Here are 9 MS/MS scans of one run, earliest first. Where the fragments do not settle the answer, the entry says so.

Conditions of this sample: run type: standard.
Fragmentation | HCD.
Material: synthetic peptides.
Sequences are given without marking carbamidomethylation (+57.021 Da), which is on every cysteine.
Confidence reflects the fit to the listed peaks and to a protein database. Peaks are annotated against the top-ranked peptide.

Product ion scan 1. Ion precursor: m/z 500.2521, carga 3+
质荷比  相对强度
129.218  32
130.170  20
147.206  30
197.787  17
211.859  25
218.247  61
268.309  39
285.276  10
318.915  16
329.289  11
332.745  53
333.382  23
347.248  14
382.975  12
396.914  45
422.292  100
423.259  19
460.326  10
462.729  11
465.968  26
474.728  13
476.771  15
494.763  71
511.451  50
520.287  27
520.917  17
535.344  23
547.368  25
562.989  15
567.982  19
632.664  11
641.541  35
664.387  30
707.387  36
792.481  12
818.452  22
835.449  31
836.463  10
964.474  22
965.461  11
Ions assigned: -
Sequence: RQHLEQCSIEAK (tentative)

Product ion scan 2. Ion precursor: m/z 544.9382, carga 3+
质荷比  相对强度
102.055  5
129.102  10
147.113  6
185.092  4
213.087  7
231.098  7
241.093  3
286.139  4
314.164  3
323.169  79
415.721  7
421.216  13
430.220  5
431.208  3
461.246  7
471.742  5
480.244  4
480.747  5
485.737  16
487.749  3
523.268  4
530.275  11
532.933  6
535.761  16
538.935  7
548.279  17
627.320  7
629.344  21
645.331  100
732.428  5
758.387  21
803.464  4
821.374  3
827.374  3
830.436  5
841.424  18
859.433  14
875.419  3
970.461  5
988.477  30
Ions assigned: y4 461.246 | y5 +S 548.279 | y6 +P 645.331 | y6 2+ 323.169 | y8 +TE 875.419 | b4 431.208 | b5 +V 530.275 | b6 +V 629.344 | b7 +E 758.387 | b8 +T 859.433 | b8 2+ 430.220 | b9 +E 988.477 | y6-H2O 627.320 | y6-H2O 2+ 314.164 | b8-H2O 841.424 | b8-H2O 2+ 421.216 | b9-H2O 970.461 | b9-H2O 2+ 485.737 | parent-H2O 3+ 538.935 | internal PS 185.092 | internal ET-H2O 213.087 | internal ET 231.098 | Imm-E 102.055
Sequence: KGNMVVETEPSSAQR (confident)

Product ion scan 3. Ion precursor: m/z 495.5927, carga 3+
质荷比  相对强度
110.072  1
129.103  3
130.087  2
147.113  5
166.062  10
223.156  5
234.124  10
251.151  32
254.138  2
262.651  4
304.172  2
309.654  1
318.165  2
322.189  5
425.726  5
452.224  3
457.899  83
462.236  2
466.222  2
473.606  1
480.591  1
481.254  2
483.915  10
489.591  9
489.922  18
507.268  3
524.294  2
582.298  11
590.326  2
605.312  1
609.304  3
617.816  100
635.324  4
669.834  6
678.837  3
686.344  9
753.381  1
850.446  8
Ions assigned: y1 +K 147.113 | y3 +WE 462.236 | y4 +K 590.326 | y6 +PY 850.446 | y6 2+ 425.726 | y9 2+ +GQQ 582.298 | y10 2+ +A 617.816 | y11 2+ +H 686.344 | y11 3+ 457.899 | b2 +IH 251.151 | b3 +A 322.189 | b5 +GQ 507.268 | b5 2+ 254.138 | b6 +Q 635.324 | b6 2+ 318.165 | b10 2+ 605.312 | b11 2+ +E 669.834 | y1-H2O 129.103 | y1-NH3 130.087 | y10-NH3 2+ 609.304 | b6-NH3 2+ 309.654 | a2 223.156 | parent-H2O 3+ 489.591 | parent-NH3 3+ 489.922 | Imm-H 110.072
Sequence: IHAGQQPYKWEK (confident)

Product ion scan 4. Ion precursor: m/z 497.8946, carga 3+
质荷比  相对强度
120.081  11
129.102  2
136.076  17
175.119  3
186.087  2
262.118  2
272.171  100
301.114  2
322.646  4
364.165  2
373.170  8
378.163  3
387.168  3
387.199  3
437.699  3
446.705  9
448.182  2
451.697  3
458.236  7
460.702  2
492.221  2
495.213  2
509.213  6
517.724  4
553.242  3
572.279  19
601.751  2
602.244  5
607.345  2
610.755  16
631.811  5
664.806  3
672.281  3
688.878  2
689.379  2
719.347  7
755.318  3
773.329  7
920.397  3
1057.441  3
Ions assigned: y1 +R 175.119 | y2 +P 272.171 | y3 +D 387.199 | y4 +A 458.236 | y5 +N 572.279 | y6 +F 719.347 | y11 2+ 664.806 | b4 509.213 | b5 +Y 672.281 | b6 +T 773.329 | b6 2+ 387.168 | b7 +F 920.397 | b7 2+ 460.702 | b8 2+ +N 517.724 | b9 2+ +A 553.242 | b10 2+ +D 610.755 | b6-H2O 755.318 | b6-H2O 2+ 378.163 | b7-H2O 2+ 451.697 | b10-H2O 2+ 601.751 | b10-NH3 2+ 602.244 | parent-NH3 3+ 492.221 | internal NA 186.087 | internal FN 262.118 | internal NAD 301.114 | internal FNAD 448.182 | Imm-F 120.081 | Imm-Y 136.076
Sequence: YGKCYTFNADPR (confident)

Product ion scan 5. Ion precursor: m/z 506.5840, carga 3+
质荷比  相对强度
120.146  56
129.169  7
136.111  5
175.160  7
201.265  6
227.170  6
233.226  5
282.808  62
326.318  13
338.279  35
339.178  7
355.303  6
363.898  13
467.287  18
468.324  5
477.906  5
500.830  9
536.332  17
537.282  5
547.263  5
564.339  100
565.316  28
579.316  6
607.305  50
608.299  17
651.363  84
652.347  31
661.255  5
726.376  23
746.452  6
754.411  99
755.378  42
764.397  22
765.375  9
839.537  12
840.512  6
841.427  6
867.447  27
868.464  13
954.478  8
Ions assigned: y6 764.397 | b7 867.447 | b8 +S 954.478 | y9-H2O 2+ 547.263
Sequence: SRYEAFLSPEYR (fairly confident)

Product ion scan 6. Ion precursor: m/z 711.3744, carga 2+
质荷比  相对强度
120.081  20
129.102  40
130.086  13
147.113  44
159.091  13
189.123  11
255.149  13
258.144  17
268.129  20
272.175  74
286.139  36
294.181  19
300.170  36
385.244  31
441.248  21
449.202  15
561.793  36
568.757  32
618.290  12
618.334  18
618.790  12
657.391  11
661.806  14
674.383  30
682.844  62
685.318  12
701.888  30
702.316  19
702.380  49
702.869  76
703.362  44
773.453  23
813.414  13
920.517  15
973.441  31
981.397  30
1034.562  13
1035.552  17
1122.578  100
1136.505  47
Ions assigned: y1 +K 147.113 | y6 674.383 | y7 +V 773.453 | y8 +F 920.517 | y9 +D 1035.552 | y10 +S 1122.578 | y10 2+ 561.793 | y11 2+ +L 618.334 | b2 +WL 300.170 | y1-H2O 129.102 | y1-NH3 130.086 | a2 272.175 | internal EK 258.144 | internal SDFV 449.202 | Imm-F 120.081 | Imm-W 159.091
Sequence: WLSDFVAAQEKK (confident)

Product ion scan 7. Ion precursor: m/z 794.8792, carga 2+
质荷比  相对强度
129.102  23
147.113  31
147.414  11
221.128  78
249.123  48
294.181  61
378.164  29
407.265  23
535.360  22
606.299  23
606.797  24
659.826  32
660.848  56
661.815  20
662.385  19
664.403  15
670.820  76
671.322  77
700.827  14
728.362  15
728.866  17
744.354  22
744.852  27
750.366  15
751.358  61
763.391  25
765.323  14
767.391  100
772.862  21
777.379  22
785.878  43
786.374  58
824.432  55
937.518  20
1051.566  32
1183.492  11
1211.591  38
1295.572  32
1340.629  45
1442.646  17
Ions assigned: y1 +K 147.113 | y2 +F 294.181 | y3 +I 407.265 | y4 +K 535.360 | y5 +E 664.403 | y6 +C 824.432 | y7 +I 937.518 | y8 +N 1051.566 | y9 +C 1211.591 | y9 2+ 606.299 | y10 +E 1340.629 | y10 2+ 670.820 | y11 2+ +F 744.354 | b2 +TF 249.123 | b3 +E 378.164 | b6 +CNI 765.323 | b10 1295.572 | b11 +F 1442.646 | y1-H2O 129.102 | y10-H2O 2+ 661.815 | a2 221.128 | parent-H2O 2+ 785.878 | y9 2+ iso1 606.797 | y10 2+ iso1 671.322 | y11 2+ iso1 744.852 | parent-H2O 2+ iso1 786.374
Sequence: TFECNICEKIFK (confident)

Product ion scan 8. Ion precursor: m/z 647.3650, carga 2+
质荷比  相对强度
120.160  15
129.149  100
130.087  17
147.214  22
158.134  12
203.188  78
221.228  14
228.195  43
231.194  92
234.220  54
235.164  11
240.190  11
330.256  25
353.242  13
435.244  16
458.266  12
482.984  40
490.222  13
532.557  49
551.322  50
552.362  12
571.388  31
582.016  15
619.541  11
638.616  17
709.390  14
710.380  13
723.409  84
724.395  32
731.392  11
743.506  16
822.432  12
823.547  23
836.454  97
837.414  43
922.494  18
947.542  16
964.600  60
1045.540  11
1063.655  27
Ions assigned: y5 551.322 | y8 +IGD 836.454 | y1-NH3 130.087
Sequence: MVVKIGDFGISK (tentative)

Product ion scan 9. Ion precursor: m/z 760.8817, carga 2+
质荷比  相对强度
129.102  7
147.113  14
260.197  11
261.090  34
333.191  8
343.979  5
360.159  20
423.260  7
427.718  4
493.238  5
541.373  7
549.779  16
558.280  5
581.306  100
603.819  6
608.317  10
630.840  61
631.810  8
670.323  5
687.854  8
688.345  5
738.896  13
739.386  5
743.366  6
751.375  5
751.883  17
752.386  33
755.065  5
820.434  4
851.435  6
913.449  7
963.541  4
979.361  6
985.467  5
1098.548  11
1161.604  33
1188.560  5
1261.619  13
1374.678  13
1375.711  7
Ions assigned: y1 +K 147.113 | y2 +W 333.191 | y4 +FQ 608.317 | y6 +KD 851.435 | y9 +PNV 1161.604 | y9 2+ 581.306 | y10 2+ +V 630.840 | b2 +ME 261.090 | b3 +V 360.159 | b6 +PNV 670.323 | b8 +KD 913.449 | y1-H2O 129.102 | parent-H2O 2+ 751.883
Sequence: MEVPNVKDFQWK (confident)
Another precursor seems to contribute: RNWTPQAMLYLK, 2+, precursor 760.90. Ions: y2 260.197 | y3 423.260 | b4 558.280 | b8 985.467 | b9 1098.548 | b10 1261.619